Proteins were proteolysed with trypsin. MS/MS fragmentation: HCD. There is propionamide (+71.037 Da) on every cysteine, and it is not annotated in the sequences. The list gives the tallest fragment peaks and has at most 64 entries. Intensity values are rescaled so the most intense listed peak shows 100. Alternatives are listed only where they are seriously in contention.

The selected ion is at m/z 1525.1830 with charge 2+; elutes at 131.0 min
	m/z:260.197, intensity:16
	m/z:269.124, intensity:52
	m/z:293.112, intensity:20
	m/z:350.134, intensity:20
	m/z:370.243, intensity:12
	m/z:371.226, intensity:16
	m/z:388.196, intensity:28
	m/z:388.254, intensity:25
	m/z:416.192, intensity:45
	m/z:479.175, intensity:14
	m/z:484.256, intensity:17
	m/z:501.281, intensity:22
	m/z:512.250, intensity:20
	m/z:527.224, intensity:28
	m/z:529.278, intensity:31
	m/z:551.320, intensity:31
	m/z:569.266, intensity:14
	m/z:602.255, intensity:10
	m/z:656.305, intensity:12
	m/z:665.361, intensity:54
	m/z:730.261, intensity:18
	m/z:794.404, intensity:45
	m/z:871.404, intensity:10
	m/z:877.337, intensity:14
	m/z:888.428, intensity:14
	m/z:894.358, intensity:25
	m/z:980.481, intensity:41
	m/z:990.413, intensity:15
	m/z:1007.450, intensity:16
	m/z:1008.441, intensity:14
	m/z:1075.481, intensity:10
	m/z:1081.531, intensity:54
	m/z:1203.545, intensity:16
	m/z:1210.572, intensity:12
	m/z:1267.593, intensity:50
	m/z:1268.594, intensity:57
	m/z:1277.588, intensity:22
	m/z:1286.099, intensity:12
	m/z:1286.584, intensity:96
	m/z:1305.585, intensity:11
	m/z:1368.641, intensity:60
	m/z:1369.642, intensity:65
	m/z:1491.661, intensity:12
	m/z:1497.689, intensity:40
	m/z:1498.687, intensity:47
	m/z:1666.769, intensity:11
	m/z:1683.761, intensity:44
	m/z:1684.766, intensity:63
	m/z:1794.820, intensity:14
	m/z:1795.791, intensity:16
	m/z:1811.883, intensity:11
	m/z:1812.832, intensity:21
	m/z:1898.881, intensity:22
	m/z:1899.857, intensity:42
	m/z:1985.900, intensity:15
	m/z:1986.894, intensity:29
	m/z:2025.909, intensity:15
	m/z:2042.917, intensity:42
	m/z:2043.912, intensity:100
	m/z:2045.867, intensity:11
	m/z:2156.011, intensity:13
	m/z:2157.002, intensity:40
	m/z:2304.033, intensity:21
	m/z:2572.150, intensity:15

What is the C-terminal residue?
Lysine, symbol K.

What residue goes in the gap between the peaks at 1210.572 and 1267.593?
Here the gap is 57.021, a match for glycine (G) with its residue mass of 57.021.

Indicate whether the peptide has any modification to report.
Modifications to report: none.

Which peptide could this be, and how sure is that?
ADYEPGNFLGSSQWETGETWENYQLK, 0.99

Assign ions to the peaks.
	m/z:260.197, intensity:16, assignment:y2
	m/z:269.124, intensity:52, assignment:int(PGN)
	m/z:293.112, intensity:20, assignment:int(YE)
	m/z:350.134, intensity:20, assignment:b3
	m/z:370.243, intensity:12, assignment:y3-H2O
	m/z:371.226, intensity:16, assignment:y3-NH3
	m/z:388.196, intensity:28, assignment:unknown
	m/z:388.254, intensity:25, assignment:y3
	m/z:416.192, intensity:45, assignment:int(PGNF)
	m/z:479.175, intensity:14, assignment:b4
	m/z:484.256, intensity:17, assignment:unknown
	m/z:501.281, intensity:22, assignment:unknown
	m/z:512.250, intensity:20, assignment:unknown
	m/z:527.224, intensity:28, assignment:unknown
	m/z:529.278, intensity:31, assignment:int(PGNFL)
	m/z:551.320, intensity:31, assignment:y4
	m/z:569.266, intensity:14, assignment:unknown
	m/z:602.255, intensity:10, assignment:unknown
	m/z:656.305, intensity:12, assignment:unknown
	m/z:665.361, intensity:54, assignment:y5
	m/z:730.261, intensity:18, assignment:b7-NH3
	m/z:794.404, intensity:45, assignment:y6
	m/z:871.404, intensity:10, assignment:unknown
	m/z:877.337, intensity:14, assignment:b8-NH3
	m/z:888.428, intensity:14, assignment:unknown
	m/z:894.358, intensity:25, assignment:b8
	m/z:980.481, intensity:41, assignment:y7
	m/z:990.413, intensity:15, assignment:b9-NH3
	m/z:1007.450, intensity:16, assignment:b9
	m/z:1008.441, intensity:14, assignment:unknown
	m/z:1075.481, intensity:10, assignment:unknown
	m/z:1081.531, intensity:54, assignment:y8
	m/z:1203.545, intensity:16, assignment:unknown
	m/z:1210.572, intensity:12, assignment:y9
	m/z:1267.593, intensity:50, assignment:y10
	m/z:1268.594, intensity:57, assignment:y10 isotope
	m/z:1277.588, intensity:22, assignment:y22-NH3++
	m/z:1286.099, intensity:12, assignment:y22++
	m/z:1286.584, intensity:96, assignment:unknown
	m/z:1305.585, intensity:11, assignment:unknown
	m/z:1368.641, intensity:60, assignment:y11
	m/z:1369.642, intensity:65, assignment:y11 isotope
	m/z:1491.661, intensity:12, assignment:unknown
	m/z:1497.689, intensity:40, assignment:y12
	m/z:1498.687, intensity:47, assignment:y12 isotope
	m/z:1666.769, intensity:11, assignment:unknown
	m/z:1683.761, intensity:44, assignment:y13
	m/z:1684.766, intensity:63, assignment:y13 isotope
	m/z:1794.820, intensity:14, assignment:y14-NH3
	m/z:1795.791, intensity:16, assignment:unknown
	m/z:1811.883, intensity:11, assignment:unknown
	m/z:1812.832, intensity:21, assignment:unknown
	m/z:1898.881, intensity:22, assignment:y15
	m/z:1899.857, intensity:42, assignment:unknown
	m/z:1985.900, intensity:15, assignment:y16
	m/z:1986.894, intensity:29, assignment:y16 isotope
	m/z:2025.909, intensity:15, assignment:y17-NH3
	m/z:2042.917, intensity:42, assignment:y17
	m/z:2043.912, intensity:100, assignment:y17 isotope
	m/z:2045.867, intensity:11, assignment:unknown
	m/z:2156.011, intensity:13, assignment:y18
	m/z:2157.002, intensity:40, assignment:unknown
	m/z:2304.033, intensity:21, assignment:unknown
	m/z:2572.150, intensity:15, assignment:unknown

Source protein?
Uncharacterized protein (PANT1444_LOCUS1694, A0A7S0E1K9, Phaeocystis antarctica), residues 130 to 155.